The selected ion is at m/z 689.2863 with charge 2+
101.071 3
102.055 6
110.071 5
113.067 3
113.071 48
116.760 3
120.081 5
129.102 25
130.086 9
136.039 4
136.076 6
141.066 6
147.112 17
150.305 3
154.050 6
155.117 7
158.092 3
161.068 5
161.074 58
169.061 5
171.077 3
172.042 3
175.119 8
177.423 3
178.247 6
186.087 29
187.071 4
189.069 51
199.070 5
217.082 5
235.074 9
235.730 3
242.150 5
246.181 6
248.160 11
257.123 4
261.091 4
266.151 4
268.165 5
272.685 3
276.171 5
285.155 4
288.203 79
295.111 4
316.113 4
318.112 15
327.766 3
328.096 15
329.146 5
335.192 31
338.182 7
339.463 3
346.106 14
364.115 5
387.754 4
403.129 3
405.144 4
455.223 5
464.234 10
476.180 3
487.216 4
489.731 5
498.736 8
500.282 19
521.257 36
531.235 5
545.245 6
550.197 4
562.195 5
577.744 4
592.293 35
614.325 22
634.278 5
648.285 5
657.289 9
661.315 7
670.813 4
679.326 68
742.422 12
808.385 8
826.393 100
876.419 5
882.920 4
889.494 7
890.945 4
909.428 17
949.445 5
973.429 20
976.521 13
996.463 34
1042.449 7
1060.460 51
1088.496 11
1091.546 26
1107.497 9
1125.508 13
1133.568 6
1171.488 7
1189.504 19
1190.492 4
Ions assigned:
Imm-E: 102.06
Imm-F: 120.08
y1-H2O+: 129.10
y1-NH3+: 130.09
y1+: 147.11
a2+: 161.07
internal GE-H2O: 169.06
internal GE: 187.07
b2+: 189.07
internal ES-H2O: 199.07
internal ES: 217.08
internal SM[+15.9949]: 235.07
y2+: 248.16
internal ME: 261.09
internal M[+15.9949]F: 295.11
b3+: 318.11
y3+: 335.19
internal ESM[+15.9949]-H2O: 346.11
internal ESM[+15.9949]: 364.12
b4+: 405.14
y4+: 464.23
y9++: 487.22
y5+: 521.26
y6+: 592.29
precursor-CH4SO++: 657.29
y7-H2O+: 661.32
y7+: 679.33
y8-H2O+: 808.39
y8+: 826.39
y9-CH4SO+: 909.43
y9+: 973.43
y10-CH4SO+: 996.46
y10-H2O+: 1042.45
y10+: 1060.46
y11-CH4SO+: 1125.51
y11-H2O+: 1171.49
y11+: 1189.50
First choice: GMESM[+15.9949]FSAGESTK, 0.99
Modified residues: oxidation on M5 | Chemical formula: C55H88N14O23S2 | Matched intensity: 59% | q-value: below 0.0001 | Organism: Prevotella intermedia | Measured neutral mass: 1376.558 Da | Stretches of unproven order: G1-M2

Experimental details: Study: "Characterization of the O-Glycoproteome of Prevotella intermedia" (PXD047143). The sample comes from Prevotella intermedia ATCC 25611 = DSM 20706. Experimental condition: strain: ATCC 25611. Cleavage enzyme: trypsin. MS used: Orbitrap Fusion Lumos.